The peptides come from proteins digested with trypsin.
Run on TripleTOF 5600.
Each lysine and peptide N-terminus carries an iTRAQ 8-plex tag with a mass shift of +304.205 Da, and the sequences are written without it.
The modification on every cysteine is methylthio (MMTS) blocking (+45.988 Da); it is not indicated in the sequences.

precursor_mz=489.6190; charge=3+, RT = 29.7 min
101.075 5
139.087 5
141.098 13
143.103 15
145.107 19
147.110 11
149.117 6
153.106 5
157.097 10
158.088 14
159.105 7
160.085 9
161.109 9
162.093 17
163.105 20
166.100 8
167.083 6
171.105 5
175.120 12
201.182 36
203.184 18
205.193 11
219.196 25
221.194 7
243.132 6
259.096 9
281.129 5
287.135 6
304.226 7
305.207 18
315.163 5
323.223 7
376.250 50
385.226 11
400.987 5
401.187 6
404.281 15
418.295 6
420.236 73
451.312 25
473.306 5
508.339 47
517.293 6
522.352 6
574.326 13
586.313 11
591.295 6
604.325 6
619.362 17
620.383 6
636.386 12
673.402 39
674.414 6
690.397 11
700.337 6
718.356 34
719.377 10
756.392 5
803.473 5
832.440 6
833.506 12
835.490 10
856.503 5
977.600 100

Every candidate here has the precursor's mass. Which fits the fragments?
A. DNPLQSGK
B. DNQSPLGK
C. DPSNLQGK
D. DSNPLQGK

It's C: DPSNLQGK. b and y ion matches: 3 for A, 3 for B, 7 for C and 5 for D.

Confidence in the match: 0.99
Assigned peaks: 305.207 tag ion, 315.163 int. SNL, 420.236 b1, 451.312 y1, 508.339 y2, 517.293 b2, 586.313 b3-18, 604.325 b3, 619.362 y3-17, 636.386 y3, 718.356 b4